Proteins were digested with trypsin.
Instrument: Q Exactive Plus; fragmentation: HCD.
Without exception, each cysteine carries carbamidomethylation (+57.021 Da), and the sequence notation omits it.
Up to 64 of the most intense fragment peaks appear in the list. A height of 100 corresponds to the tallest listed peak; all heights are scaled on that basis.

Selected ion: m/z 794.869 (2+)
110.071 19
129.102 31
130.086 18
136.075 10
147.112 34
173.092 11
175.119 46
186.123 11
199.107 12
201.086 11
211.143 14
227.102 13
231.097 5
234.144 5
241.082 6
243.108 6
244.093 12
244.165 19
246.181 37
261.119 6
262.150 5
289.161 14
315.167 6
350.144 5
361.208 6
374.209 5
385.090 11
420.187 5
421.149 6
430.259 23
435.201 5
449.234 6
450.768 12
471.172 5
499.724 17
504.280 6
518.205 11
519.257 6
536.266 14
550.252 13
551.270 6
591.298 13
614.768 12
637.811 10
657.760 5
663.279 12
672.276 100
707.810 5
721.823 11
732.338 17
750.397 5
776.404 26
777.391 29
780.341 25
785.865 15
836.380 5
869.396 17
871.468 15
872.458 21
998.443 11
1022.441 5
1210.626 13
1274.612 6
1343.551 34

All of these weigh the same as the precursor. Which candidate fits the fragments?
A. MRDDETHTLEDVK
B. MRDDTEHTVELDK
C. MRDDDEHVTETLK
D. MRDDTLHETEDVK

Answer: D (MRDDTLHETEDVK). How many b and y ions does each candidate match? 10 for A, 4 for B, 4 for C and 16 for D.

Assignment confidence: firm
Ions assigned: Imm-H = 110.07, y1-H2O = 129.10, y1-NH3 = 130.09, y1 = 147.11, int. ET = 231.10, y2 = 246.18, y3 = 361.21, b7²⁺ = 435.20, b8²⁺ = 499.72, b4 = 518.21, y9²⁺ = 536.27, b9²⁺ = 550.25, y5 = 591.30, b10²⁺ = 614.77, b11-H2O²⁺ = 663.28, b11²⁺ = 672.28, b12²⁺ = 721.82, b6 = 732.34, precursor-H2O²⁺ = 785.87, b7 = 869.40, b8 = 998.44, b11 = 1343.55